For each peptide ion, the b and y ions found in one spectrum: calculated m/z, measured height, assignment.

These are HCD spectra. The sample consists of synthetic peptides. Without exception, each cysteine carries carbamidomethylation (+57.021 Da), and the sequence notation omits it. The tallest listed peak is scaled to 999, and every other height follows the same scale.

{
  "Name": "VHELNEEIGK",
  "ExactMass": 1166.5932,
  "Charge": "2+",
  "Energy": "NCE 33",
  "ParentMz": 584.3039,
  "m_z": [147.113,204.134,237.135,317.218,366.177,446.261,479.261,534.770,575.304,689.346,802.430,851.389,931.473],
  "relInt": [408,592,999,326,366,114,62,197,163,48,58,99,142],
  "label": ["y1","y2","b2","y3","b3","y4","b4","y9(2+)","y5","y6","y7","b7","y8"]
}

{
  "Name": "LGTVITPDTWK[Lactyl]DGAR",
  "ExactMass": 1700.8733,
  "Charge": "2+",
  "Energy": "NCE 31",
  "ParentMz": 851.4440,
  "m_z": [171.113,175.119,246.156,272.160,303.178,371.229,418.204,484.313,559.267,585.361,609.791,618.321,666.333,804.400,898.488,905.448,1020.474,1117.527,1218.575,1331.659,1399.710,1430.727],
  "relInt": [71,223,13,336,376,314,85,22,56,76,47,107,27,48,4,232,80,999,678,517,4,28],
  "label": ["b2","y1","y2","b3","y3","b4","y4","b5","y9(2+)","b6","y10(2+)","y5","y11(2+)","y6","b9","y7","y8","y9","y10","y11","b12","y12"]
}

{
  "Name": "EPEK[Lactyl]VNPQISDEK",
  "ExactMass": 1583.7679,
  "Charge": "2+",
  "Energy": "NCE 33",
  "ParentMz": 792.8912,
  "m_z": [147.113,227.103,276.155,356.145,391.182,478.214,556.261,591.298,719.357,728.370,816.410,930.453,994.484,1029.521,1229.637,1358.680],
  "relInt": [105,37,214,23,69,504,47,210,65,49,999,757,34,419,124,50],
  "label": ["y1","b2","y2","b3","y3","y4","b4","y5","y6","y12(2+)","y7","y8","b8","y9","y10","y11"]
}

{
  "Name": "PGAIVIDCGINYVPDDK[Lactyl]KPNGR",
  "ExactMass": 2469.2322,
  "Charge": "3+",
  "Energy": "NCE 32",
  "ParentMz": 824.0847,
  "m_z": [155.081,175.119,226.119,232.140,339.203,346.183,438.271,551.355,666.382,883.434,1063.035,1066.526,1120.057,1123.068],
  "relInt": [328,263,999,790,747,124,623,399,113,65,85,15,14,21],
  "label": ["b2","y1","b3","y2","b4","y3","b5","b6","b7","b9","b19(2+)","y18(2+)","b20(2+)","y19(2+)"]
}

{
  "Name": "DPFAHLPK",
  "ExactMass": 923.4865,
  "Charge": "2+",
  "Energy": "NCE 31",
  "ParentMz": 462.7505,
  "m_z": [147.113,213.087,244.166,247.658,283.176,341.171,356.711,357.250,360.155,389.698,405.237,431.193,494.309,565.346,568.251,681.336,712.414,778.388,809.467],
  "relInt": [999,284,726,27,12,29,131,183,145,15,927,88,157,329,115,162,388,21,27],
  "label": ["y1","b2","y2","y4(2+)","y5(2+)","b6(2+)","y6(2+)","y3","b3","b7(2+)","y7(2+)","b4","y4","y5","b5","b6","y6","b7","y7"]
}

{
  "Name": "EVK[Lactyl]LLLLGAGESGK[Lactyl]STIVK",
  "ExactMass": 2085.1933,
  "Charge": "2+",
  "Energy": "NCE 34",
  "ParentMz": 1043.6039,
  "m_z": [147.113,229.118,246.181,359.265,429.234,460.313,542.318,547.345,655.403,670.377,747.461,768.487,804.483,881.571,891.515,938.592,1020.557,1077.579,1148.616,1205.637,1318.721,1431.805,1544.889,1657.974],
  "relInt": [110,53,110,54,584,99,405,200,333,19,53,230,106,30,206,25,83,408,223,999,497,299,137,60],
  "label": ["y1","b2","y2","y3","b3","y4","b4","y5","b5","b13(2+)","y6","b6","y7","b7","y8","b8","y9","y10","y11","y12","y13","y14","y15","y16"]
}

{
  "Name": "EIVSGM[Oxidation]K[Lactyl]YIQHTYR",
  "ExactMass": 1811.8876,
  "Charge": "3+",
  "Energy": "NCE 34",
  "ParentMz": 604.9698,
  "m_z": [175.119,220.119,243.134,288.648,338.182,342.202,409.219,439.230,490.751,576.289,590.809,664.327,692.838,704.347,736.354,785.888,817.432,980.495,1180.611,1384.668],
  "relInt": [343,10,269,15,137,30,17,255,77,455,203,83,157,999,335,105,519,625,269,14],
  "label": ["y1","y3(2+)","b2","y4(2+)","y2","b3","y6(2+)","y3","y7(2+)","y4","y8(2+)","y9(2+)","y10(2+)","y5","y11(2+)","y12(2+)","y6","y7","y8","y10"]
}

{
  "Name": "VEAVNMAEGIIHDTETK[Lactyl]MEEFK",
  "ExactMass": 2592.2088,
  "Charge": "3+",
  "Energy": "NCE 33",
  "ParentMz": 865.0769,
  "m_z": [147.113,229.118,294.181,300.155,399.224,423.224,513.267,552.266,644.307,683.307,715.344,733.827,790.369,846.911,875.422,883.423,939.943,975.462,984.471,1040.982,1098.003,1113.513,1147.538,1183.056,1214.561,1247.577,1329.588,1466.647,1579.731,1692.815,1749.836,1878.879,1949.916],
  "relInt": [113,999,279,778,41,77,22,119,23,117,14,215,111,29,176,57,110,233,101,182,286,58,91,142,155,32,288,458,226,14,65,33,19],
  "label": ["y1","b2","y2","b3","b4","y3","b5","y4","b6","y5","b7","y11(2+)","y12(2+)","y13(2+)","y14(2+)","y6","y15(2+)","y16(2+)","y7","y17(2+)","y18(2+)","y8","y19(2+)","y20(2+)","y9","y21(2+)","y10","y11","y12","y13","y14","y15","y16"]
}

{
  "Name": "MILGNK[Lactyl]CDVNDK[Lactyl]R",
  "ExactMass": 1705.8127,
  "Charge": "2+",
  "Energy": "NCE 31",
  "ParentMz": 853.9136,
  "m_z": [175.119,245.132,358.216,375.235,415.237,490.262,529.280,589.777,604.305,609.286,666.800,675.309,703.373,729.396,788.393,818.400,889.427,978.431,1178.547,1332.592,1349.611],
  "relInt": [312,999,97,842,38,177,51,2,477,8,13,41,298,104,2,444,11,4,4,17,130],
  "label": ["y1","b2","b3","y2","b4","y3","b5","y8(2+)","y4","b10(2+)","b11(2+)","y10(2+)","y5","b6","y12(2+)","y6","b7","y7","y8","b11","y10"]
}

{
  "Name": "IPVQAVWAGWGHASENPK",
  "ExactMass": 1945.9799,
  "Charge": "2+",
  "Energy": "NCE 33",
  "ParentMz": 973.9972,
  "m_z": [147.113,211.144,244.166,310.213,438.271,487.251,509.308,574.283,608.377,645.320,651.841,782.379,839.401,1025.480,1082.501,1153.538,1339.618,1438.686,1509.723],
  "relInt": [219,393,444,118,284,81,422,261,259,249,120,154,471,208,957,503,999,347,250],
  "label": ["y1","b2","y2","b3","b4","y4","b5","y5","b6","y6","b12(2+)","y7","y8","y9","y10","y11","y12","y13","y14"]
}

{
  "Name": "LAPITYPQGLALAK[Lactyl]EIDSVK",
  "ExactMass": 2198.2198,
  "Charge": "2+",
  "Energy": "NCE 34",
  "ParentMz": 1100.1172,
  "m_z": [147.113,185.128,246.181,282.181,333.213,395.265,448.240,496.313,561.324,659.376,690.367,755.437,756.429,770.933,890.483,961.520,1074.604,1145.641,1315.747,1540.858,1703.921],
  "relInt": [196,109,57,361,178,76,95,118,53,94,201,79,66,145,316,353,230,241,251,999,124],
  "label": ["y1","b2","y2","b3","y3","b4","y4","b5","y5","b6","y6","b14(2+)","b7","y14(2+)","y7","y8","y9","y10","y12","y14","y15"]
}